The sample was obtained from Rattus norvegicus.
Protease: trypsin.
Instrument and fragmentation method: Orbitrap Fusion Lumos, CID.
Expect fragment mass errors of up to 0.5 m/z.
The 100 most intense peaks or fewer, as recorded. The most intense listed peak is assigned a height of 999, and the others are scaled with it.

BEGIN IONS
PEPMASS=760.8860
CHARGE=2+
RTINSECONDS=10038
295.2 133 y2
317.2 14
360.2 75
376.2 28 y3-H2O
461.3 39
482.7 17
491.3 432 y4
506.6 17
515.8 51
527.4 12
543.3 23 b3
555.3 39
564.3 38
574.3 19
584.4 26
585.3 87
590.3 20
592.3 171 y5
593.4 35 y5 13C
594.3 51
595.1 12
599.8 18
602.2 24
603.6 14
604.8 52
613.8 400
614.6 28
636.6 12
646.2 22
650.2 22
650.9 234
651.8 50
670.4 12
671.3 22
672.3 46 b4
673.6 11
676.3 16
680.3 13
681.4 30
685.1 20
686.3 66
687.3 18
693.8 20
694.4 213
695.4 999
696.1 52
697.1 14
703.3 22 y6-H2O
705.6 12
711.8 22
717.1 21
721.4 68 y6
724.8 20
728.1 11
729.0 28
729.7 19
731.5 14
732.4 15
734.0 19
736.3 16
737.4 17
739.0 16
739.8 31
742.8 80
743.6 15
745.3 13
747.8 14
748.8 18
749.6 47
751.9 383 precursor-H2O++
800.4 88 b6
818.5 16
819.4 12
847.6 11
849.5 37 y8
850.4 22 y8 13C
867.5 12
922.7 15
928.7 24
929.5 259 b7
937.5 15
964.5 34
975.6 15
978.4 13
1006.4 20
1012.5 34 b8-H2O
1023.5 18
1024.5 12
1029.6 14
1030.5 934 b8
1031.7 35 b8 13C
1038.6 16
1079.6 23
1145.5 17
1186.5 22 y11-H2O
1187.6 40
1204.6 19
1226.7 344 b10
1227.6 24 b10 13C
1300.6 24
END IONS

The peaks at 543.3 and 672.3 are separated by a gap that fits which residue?
The step is 129.0; glutamate (E) has residue mass 129.0 and matches it.

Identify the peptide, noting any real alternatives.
{"(+229.16)-SPEEGAETPVYL": 0.99}

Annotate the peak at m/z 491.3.
The peak at m/z 491.3 is the ion y4, which here means the last 4 residues (PVYL), charge 1+.

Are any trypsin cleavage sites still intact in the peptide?
None were missed.

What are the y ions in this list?
y2, y4, y5, y6 and y8.